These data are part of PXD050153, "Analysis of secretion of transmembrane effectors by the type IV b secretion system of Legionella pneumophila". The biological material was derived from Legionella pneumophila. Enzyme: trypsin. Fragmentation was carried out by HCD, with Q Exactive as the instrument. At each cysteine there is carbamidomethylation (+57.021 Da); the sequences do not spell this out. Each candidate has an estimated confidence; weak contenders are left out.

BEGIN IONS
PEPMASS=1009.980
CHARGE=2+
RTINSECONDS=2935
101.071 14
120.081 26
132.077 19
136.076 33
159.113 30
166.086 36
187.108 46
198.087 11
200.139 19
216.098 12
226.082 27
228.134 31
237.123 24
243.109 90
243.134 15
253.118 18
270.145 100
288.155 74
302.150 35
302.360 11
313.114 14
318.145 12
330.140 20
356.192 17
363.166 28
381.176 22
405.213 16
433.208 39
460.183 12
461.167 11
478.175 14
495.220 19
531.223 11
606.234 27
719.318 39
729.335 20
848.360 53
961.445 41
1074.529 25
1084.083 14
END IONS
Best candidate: SVTYPGYCQIEIINQSF
How sure: fairly confident, 90%
Alternatives: n/a
Elemental formula: C91H135N21O29S
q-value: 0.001
Measured neutral mass: 2017.945 Da
Peptide ends: one end was not made by the enzyme
Residues whose order the peaks leave open: S1-V2, Y4-I13
What each peak is:
mz,ion
101.07,imm Q
120.08,imm F
136.08,imm Y
159.11,a2
166.09,y1
187.11,b2
198.09,QS-H2O internal
200.14,IN-CO internal
216.10,QS internal
228.13,IN internal
243.11,NQ internal
243.13,IE internal
253.12,y2
270.15,b3-H2O
288.16,b3
318.15,YPG internal
330.14,NQS internal
356.19,INQ internal
363.17,y3-H2O
381.18,y3
433.21,b4-H2O
478.18,PGYC internal
495.22,y4
531.22,CQIE internal
606.23,PGYCQ internal
719.32,PGYCQI internal